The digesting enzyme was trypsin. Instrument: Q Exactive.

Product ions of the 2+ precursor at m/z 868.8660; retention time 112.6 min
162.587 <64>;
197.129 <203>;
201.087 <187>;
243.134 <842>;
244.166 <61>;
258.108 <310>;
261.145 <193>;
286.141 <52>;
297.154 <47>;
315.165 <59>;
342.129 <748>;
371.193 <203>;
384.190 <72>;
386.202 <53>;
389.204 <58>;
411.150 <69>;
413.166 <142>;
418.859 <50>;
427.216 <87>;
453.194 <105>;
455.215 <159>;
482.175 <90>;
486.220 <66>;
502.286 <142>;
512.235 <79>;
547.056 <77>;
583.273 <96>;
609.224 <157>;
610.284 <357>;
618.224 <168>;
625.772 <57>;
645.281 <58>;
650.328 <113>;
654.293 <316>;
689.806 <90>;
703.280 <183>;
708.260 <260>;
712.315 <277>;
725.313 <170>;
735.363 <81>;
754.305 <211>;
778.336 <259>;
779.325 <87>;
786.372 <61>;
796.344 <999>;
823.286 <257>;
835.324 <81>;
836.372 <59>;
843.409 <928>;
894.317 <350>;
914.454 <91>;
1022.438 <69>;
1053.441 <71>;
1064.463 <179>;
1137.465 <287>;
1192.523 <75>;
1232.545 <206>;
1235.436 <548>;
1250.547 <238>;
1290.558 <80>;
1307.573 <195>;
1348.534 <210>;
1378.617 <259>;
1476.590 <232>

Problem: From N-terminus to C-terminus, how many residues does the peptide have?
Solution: Peptide length = 16 residues.

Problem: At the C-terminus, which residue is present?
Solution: Leucine or isoleucine, L/I.

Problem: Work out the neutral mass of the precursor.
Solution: With 1.00728 as the proton mass, (m/z − 1.00728) × 2 = 1735.717 Da.

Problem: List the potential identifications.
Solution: DAKS[+79.9663]PEDAPEDIGAEL 99%

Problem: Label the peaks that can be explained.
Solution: 261.145 y2, 389.204 y4, 502.286 y5, 843.409 y8, 914.454 y9, 315.165 b3, 708.260 b6, 823.286 b7, 894.317 b8, 1235.436 b11, 618.224 b11++, 1348.534 b12, 703.280 b13++, 1476.590 b14, 243.134 y2-H2O, 371.193 y4-H2O, 297.154 b3-H2O, 384.190 b4-H3PO4, 610.284 b6-H3PO4, 725.313 b7-H3PO4, 796.344 b8-H3PO4, 1022.438 b10-H3PO4, 1137.465 b11-H3PO4, 609.224 b11-H2O++, 1250.547 b12-H3PO4, 625.772 b12-H3PO4++, 1307.573 b13-H3PO4, 654.293 b13-H3PO4++, 1378.617 b14-H3PO4, 689.806 b14-H3PO4++, 201.087 int(AE), 258.108 int(GAE), 286.141 int(DIG), 342.129 int(PED), 413.166 int(PEDA), 455.215 int(PEDI), 512.235 int(PEDIG), 583.273 int(PEDIGA)